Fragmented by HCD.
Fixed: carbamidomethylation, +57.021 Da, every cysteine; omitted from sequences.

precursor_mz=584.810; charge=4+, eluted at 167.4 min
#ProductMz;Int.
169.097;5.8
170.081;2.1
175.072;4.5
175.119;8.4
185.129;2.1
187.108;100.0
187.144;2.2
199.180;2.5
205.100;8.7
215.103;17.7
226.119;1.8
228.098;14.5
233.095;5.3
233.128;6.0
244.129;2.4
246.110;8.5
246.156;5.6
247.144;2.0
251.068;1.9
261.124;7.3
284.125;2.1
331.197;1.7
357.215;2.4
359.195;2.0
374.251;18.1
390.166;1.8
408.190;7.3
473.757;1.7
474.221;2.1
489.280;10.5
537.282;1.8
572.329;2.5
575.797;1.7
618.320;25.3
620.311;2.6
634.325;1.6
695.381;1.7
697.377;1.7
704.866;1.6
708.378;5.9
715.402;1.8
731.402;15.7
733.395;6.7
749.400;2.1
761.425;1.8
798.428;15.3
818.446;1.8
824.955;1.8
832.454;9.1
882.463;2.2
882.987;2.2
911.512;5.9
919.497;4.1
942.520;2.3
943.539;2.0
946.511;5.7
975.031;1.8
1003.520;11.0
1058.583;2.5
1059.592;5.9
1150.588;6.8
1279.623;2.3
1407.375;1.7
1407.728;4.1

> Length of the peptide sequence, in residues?
A total of 21 residues.

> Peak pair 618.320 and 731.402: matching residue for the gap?
Gap of 113.082 observed, consistent with residue mass 113.084 for leucine or isoleucine (L/I).

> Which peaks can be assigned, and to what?
175.072 internal SS; 175.119 y1; 185.129 internal AL; 187.108 a2; 215.103 b2; 228.098 internal SSA-18; 244.129 internal DK; 246.110 internal SSA; 246.156 y2; 284.125 b3-18; 357.215 internal LDK; 359.195 internal SSAL; 374.251 y3; 473.757 y8^2+; 489.280 y4; 575.797 y10^2+; 618.320 y5; 731.402 y6; 824.955 y14^2+; 832.454 y7; 882.463 y15^2+; 1003.520 y9; 1150.588 y10; 1279.623 y11; 1407.728 y12

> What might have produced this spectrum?
1. DVSSALDKLKEFGNTLEDKAR: confident

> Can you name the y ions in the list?
y1, y2, y3, y4, y5, y6, y7, y8, y9, y10, y11, y12, y14 and y15.

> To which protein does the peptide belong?
Apolipoprotein C-I (APOC1, P02654), residues 29 to 49.

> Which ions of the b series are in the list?
b2.

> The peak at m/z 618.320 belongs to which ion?
The annotation at m/z 618.320 is y5, which stands for the last 5 residues (EDKAR), charge 1+.